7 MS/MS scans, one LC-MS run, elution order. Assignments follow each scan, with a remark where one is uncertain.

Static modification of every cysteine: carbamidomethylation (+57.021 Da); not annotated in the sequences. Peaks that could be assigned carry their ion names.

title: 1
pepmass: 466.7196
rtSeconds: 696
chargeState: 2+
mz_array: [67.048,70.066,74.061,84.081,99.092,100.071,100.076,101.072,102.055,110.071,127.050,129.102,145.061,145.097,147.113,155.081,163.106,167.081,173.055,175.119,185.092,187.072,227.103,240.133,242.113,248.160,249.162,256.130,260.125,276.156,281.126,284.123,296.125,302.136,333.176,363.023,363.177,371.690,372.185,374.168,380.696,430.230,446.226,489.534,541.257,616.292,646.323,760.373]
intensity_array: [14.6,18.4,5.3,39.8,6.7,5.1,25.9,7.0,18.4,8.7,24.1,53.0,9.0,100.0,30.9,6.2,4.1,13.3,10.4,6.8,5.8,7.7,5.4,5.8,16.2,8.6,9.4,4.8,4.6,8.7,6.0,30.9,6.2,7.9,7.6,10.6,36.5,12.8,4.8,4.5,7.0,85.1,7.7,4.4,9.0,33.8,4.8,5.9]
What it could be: no reliable match
Neutral mass: 931.425 Da

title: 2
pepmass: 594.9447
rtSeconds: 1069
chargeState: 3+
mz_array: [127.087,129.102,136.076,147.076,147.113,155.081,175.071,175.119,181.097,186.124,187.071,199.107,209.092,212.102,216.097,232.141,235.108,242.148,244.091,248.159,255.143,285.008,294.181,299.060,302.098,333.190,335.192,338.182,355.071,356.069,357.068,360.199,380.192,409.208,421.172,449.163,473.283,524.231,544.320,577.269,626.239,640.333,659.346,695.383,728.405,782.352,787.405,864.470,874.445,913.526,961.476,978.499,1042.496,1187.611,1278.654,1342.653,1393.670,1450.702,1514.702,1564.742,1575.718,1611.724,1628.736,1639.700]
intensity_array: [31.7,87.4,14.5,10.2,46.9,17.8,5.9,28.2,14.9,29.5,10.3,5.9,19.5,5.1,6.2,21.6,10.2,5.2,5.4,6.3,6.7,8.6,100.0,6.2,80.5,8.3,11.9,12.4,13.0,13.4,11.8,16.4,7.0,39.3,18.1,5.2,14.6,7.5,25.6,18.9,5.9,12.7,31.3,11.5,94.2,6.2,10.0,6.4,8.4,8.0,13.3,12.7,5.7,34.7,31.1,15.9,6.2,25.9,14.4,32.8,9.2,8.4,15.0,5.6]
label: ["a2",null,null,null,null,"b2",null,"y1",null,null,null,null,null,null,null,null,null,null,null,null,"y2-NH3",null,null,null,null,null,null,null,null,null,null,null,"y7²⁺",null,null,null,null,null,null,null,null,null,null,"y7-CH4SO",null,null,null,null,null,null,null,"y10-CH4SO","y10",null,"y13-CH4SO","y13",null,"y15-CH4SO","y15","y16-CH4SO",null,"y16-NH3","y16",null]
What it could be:
#1 GPNGDSGRPGEP[Oxidation]GLM[Oxidation]GPR, 0.25
#2 GPNGDSGRP[Oxidation]GEP[Oxidation]GLMGPR, 0.05
The fragments leave the site open.
Neutral mass: 1781.812 Da

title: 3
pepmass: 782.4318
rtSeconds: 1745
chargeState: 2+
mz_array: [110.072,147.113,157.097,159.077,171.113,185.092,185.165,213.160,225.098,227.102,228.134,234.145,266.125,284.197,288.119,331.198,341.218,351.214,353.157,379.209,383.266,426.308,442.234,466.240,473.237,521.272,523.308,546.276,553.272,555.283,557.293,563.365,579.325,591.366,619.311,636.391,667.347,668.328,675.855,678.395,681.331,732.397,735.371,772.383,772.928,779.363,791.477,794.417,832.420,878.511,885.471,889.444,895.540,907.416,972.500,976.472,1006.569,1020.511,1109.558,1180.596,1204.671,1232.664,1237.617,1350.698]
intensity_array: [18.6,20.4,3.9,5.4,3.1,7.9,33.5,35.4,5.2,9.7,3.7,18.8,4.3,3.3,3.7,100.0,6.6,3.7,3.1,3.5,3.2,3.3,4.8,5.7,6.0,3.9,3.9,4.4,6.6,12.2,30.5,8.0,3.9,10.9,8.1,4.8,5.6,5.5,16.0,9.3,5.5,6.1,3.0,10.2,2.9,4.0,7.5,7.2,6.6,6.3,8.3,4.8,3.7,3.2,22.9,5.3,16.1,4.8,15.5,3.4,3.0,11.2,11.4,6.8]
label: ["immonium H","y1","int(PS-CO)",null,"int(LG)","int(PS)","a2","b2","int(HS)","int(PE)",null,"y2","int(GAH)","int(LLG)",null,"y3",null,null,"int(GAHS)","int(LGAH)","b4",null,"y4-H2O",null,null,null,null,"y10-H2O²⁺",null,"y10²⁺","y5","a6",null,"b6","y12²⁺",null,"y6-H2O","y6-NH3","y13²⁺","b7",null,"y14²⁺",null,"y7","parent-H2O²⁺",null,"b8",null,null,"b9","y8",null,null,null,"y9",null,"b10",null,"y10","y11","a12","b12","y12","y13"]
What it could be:
#1 VLLGAHSLSQPEPSK via the M+1 peak, 0.99
Elemental formula: C69H115N19O22
Neutral mass: 1562.849 Da (M+1 peak)
Order taken from the database: P11-E12

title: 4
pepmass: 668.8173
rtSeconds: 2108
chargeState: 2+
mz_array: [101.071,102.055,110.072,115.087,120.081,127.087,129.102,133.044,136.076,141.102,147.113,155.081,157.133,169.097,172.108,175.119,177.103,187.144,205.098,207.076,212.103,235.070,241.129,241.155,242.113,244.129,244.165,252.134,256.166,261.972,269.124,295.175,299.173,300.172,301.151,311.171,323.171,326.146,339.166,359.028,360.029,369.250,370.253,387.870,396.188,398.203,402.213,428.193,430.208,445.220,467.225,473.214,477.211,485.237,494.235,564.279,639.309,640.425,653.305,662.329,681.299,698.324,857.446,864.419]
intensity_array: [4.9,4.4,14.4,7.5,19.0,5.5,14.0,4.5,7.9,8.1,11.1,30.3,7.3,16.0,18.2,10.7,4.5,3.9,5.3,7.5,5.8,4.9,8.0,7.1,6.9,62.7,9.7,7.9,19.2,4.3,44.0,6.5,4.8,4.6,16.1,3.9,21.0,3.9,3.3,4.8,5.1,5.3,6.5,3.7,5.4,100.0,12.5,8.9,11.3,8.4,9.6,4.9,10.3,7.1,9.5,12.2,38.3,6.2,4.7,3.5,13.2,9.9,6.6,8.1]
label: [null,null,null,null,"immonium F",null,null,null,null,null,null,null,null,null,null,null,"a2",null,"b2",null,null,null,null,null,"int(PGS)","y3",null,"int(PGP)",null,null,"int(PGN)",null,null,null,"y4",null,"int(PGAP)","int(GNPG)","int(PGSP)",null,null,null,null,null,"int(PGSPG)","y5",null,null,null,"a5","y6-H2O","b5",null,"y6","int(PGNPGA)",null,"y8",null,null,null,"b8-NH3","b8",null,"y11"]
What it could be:
#1 GFPGNPGAPGSPGPAG, 0.90
Elemental formula: C59H85N17O19
Error: -0.5 ppm
Protein's organism: Canis lupus
Neutral mass: 1335.620 Da
Order taken from the database: G1-F2, P3-N5, P6-A8, P9-G10, P14-G16

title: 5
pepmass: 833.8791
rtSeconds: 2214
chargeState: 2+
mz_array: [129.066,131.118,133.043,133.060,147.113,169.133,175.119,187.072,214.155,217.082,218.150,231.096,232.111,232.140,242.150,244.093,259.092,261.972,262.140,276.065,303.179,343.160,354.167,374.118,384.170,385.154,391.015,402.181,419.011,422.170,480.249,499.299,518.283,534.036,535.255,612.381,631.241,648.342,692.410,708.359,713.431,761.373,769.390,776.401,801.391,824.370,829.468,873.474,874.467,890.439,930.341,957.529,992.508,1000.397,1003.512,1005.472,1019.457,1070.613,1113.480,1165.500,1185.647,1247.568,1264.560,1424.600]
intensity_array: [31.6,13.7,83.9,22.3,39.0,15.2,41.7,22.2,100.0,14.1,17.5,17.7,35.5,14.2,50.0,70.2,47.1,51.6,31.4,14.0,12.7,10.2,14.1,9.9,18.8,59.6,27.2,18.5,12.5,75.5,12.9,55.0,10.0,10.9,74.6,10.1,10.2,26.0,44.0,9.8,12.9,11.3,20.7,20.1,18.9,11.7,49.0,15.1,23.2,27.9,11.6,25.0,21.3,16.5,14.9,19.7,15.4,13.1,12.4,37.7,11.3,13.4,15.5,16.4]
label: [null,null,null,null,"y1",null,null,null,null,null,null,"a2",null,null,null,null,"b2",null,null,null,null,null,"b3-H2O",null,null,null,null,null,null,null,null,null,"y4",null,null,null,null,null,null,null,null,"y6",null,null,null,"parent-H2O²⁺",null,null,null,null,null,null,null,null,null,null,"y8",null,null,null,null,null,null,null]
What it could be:
#1 EELQFEENEEEIK via the M+1 peak, 0.65
Neutral mass: 1665.744 Da (M+1 peak)

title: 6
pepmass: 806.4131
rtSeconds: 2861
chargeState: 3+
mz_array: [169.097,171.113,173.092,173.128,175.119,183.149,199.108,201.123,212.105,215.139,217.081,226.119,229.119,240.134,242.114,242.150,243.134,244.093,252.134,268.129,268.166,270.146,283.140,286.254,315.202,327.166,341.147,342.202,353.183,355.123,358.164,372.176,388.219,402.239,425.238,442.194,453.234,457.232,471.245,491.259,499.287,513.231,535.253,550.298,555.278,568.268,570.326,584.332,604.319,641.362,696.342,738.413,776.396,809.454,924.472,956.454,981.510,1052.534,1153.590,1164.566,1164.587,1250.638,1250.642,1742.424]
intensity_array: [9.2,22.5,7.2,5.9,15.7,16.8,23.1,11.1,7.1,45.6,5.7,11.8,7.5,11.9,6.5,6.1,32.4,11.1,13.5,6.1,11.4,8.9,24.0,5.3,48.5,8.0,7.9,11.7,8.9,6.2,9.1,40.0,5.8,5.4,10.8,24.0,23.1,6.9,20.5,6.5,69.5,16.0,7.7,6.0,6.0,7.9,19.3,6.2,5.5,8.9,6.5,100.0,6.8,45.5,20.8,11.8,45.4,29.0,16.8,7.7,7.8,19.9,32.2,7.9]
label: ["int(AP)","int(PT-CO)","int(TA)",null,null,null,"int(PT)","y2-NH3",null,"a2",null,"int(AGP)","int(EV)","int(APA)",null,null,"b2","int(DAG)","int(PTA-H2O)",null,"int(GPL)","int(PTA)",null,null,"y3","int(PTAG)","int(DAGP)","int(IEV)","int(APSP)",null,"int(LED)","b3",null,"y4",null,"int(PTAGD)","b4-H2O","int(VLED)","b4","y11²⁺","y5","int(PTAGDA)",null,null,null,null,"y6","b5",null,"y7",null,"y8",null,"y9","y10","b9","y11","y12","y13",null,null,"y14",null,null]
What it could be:
#1 EIEVLEDAGPLPTAGDAPAAPSPAK via the M+1 peak, 0.99
Elemental formula: C106H170N26O38
Neutral mass: 2416.217 Da (M+1 peak)
Order taken from the database: E1-I2, E6-G9, P10-L11, P23-K25

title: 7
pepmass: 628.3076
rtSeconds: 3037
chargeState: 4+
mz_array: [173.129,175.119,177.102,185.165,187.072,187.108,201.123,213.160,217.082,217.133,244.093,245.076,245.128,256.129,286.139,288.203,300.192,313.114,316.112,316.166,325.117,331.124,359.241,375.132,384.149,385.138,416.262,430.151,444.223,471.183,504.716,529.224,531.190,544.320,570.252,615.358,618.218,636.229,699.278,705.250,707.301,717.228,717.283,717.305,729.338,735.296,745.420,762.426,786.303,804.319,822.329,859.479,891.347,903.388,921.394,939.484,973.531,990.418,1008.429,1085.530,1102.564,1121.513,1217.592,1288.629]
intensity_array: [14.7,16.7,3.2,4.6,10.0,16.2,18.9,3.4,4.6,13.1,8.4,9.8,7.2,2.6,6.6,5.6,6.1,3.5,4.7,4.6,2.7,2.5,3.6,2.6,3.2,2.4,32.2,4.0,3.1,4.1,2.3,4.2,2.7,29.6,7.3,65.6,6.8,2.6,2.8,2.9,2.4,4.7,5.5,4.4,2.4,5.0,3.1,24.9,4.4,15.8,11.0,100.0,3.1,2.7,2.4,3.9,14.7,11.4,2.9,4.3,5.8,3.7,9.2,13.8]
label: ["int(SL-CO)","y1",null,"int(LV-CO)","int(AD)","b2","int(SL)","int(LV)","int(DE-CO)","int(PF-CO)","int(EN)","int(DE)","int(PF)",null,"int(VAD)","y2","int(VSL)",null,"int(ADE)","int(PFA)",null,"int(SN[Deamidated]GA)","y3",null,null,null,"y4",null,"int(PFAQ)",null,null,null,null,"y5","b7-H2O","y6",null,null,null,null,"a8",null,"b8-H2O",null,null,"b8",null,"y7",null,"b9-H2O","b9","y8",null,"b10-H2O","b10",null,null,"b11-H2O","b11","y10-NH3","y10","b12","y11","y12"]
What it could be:
#1 VSN[Deamidated]GAGTM[Oxidation]SVSLVADENPFAQGALR via the M+2 peak, 0.90
Elemental formula: C105H170N30O39S
Neutral mass: 2509.201 Da (M+2 peak)
Order taken from the database: V1-S2, N3-M8, E16-N17

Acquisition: Organism of origin: Canis lupus familiaris. The study asks how in vitro aging (serial passaging) of canine adipose-derived mesenchymal stem cells changes their gene expression and secretome. Conditioned serum-free medium was collected from cells of six donors at passages 3 and 6 and analysed by LC-MS/MS proteomics. Conditions of this sample: strain: adipose-derived mesenchymal stem cells; material: secretome (conditioned culture medium); health: healthy donor; medium: serum-free DMEM low glucose, 48 h; extract: TCA/deoxycholate protein precipitation, trypsin digest. Digest: trypsin. MS/MS acquired on Q Exactive Plus.